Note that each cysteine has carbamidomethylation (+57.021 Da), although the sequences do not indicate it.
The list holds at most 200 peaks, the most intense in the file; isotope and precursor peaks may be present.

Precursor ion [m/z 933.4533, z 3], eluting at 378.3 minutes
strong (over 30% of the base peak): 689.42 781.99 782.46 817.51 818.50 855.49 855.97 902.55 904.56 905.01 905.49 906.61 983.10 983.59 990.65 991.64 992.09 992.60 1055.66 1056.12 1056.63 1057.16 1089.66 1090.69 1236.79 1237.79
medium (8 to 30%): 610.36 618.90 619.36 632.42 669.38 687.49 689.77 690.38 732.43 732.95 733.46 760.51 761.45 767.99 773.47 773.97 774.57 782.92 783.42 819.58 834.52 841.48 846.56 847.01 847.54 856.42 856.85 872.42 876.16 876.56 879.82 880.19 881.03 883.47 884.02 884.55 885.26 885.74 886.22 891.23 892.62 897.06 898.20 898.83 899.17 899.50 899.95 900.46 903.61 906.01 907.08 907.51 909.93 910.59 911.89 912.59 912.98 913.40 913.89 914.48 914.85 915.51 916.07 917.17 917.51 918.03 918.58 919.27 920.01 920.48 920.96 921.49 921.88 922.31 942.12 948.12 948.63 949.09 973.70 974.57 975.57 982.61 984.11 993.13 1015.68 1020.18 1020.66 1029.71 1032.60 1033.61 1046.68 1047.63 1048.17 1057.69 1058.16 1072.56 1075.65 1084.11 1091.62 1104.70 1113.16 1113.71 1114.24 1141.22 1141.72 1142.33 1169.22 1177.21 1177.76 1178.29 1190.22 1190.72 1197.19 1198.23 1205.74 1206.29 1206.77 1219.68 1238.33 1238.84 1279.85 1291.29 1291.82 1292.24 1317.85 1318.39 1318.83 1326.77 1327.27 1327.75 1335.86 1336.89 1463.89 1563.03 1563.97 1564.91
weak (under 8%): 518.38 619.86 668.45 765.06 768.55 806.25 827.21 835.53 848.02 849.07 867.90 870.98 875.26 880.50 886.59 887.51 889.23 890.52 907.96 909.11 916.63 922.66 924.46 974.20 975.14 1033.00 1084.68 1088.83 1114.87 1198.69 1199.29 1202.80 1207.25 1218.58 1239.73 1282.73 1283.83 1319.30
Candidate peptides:
1) SGPFGQIFRPDNFVFGQSGAGNNWAK (confidence 60%)
2) AGPYGQLFRPDNFVFGQSGAGNNWAK (confidence 25%)
More than one sequence is compatible with the scan.
Neutral mass: 2797.338 Da
Matched peaks, assuming the first: 518.38 y4, 632.42 y5 +N, 689.42 y6 +G, 760.51 y7 +A, 817.51 y8 +G, 904.56 y9 +S, 1032.60 y10 +Q, 1089.66 y11 +G, 1236.79 y12 +F, 668.45 y13++ +V, 905.01 y17++, 983.10 y18++ +R, 1056.63 y19++ +F, 1113.16 y20++ +I, 1177.21 y21++ +Q, 1205.74 y22++ +G, 1327.75 y24++ +PF, 687.49 b7, 834.52 b8 +F, 990.65 b9 +R, 1202.80 b11 +PD, 1463.89 b13 +NF, 732.43 b13++, 781.99 b14++ +V, 855.49 b15++ +F, 884.02 b16++ +G, 948.12 b17++ +Q, 991.64 b18++ +S, 1020.18 b19++ +G, 1055.66 b20++ +A, 1084.11 b21++ +G, 1141.22 b22++ +N, 1198.23 b23++ +N, 1291.29 b24++ +W, 1326.77 b25++ +A, 887.51 y9-NH3, 1218.58 y12-H2O, 1219.68 y12-NH3, 761.45 y7 isotope, 818.50 y8 isotope, 835.53 b8 isotope, 1090.69 y11 isotope, 1237.79 y12 isotope

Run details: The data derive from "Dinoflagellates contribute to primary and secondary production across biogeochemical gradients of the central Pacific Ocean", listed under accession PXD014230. Experimental condition: organism: marine plankton community; material: particulate biomass on filter; setting: 200 m depth; station: 5. The proteins were cleaved with trypsin. The experiment used Orbitrap Fusion as its mass spectrometer. Fragment tolerance: 0.5 m/z.